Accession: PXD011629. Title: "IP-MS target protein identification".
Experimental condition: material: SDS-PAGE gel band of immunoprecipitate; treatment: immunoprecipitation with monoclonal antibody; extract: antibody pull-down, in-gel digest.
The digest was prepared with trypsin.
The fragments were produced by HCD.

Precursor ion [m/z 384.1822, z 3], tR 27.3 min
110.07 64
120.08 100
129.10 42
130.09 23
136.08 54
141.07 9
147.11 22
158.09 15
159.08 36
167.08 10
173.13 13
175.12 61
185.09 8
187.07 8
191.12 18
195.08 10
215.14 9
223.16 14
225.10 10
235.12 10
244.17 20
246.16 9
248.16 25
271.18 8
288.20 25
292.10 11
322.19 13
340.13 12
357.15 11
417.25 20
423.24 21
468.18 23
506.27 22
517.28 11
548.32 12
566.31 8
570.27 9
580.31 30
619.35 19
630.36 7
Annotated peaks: 175.12: y1 +R; 322.19: y2 +F; 423.24: y3 +T; 570.27: y4 +M[+15.9949]; 225.10: b2 +HS; 340.13: b3 +D; 468.18: b4 +Q; 158.09: y1-NH3; 506.27: y4-CH4SO; 110.07: imm H; 120.08: imm F
Leading candidate: HSDQIM[+15.9949]TFR [99%]
Share of listed intensity explained: 41%; Cleavages seen: 7 of 8; Species: Homo sapiens; Neutral mass: 1149.525 Da